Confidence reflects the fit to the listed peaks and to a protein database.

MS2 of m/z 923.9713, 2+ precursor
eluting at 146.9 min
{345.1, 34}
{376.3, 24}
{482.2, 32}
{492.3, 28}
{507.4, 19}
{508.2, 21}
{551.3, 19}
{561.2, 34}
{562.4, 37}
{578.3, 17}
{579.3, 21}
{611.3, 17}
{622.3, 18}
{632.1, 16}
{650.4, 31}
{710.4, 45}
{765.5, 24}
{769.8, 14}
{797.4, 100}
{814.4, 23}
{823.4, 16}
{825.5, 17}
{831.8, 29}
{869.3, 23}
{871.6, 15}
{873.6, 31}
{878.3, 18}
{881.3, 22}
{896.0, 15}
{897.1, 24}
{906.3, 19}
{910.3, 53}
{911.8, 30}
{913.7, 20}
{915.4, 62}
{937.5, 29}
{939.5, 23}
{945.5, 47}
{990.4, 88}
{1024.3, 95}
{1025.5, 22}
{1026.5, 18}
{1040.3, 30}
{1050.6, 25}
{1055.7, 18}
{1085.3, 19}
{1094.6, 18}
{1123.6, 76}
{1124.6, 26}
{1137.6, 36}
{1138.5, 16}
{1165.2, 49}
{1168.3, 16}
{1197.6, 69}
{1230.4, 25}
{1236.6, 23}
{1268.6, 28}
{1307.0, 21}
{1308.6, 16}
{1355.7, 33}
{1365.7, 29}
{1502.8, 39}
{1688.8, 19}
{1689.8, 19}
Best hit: [TMT6plex]-DFSAFINLVEFC[Carbamidomethyl]R
Assignment confidence: firm
PTMs: a TMT 6/10/11-plex tag on the N-terminus and carbamidomethylation on C12 | Formula: C82[13C]4H128N19[15N]O23S | Error: -0.3 ppm | Share of listed intensity explained: 39% | Source protein: DNA-dependent protein kinase catalytic subunit (PRKDC, P78527) | Residues: 619-631 | Observed mass: 1845.928 Da
Fragment annotation:
- 345.1: b1
- 482.2: y3
- 492.3: b2
- 551.3: a3
- 579.3: b3
- 611.3: y4
- 622.3: a4
- 650.4: b4
- 710.4: y5
- 797.4: b5
- 823.4: y6
- 915.4: p-H2O(2+)
- 937.5: y7
- 1050.6: y8
- 1137.6: b8
- 1138.5: b8 13C
- 1197.6: y9
- 1236.6: b9
- 1268.6: y10
- 1355.7: y11
- 1365.7: b10
- 1502.8: y12

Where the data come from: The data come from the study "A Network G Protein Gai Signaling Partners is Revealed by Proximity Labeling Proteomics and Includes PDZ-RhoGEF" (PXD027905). Taxon: Homo sapiens. The proteins had been digested by trypsin. The spectra come from Orbitrap Fusion, and fragmentation was by CID. Low-resolution MS/MS; allow 0.5 m/z on fragment masses.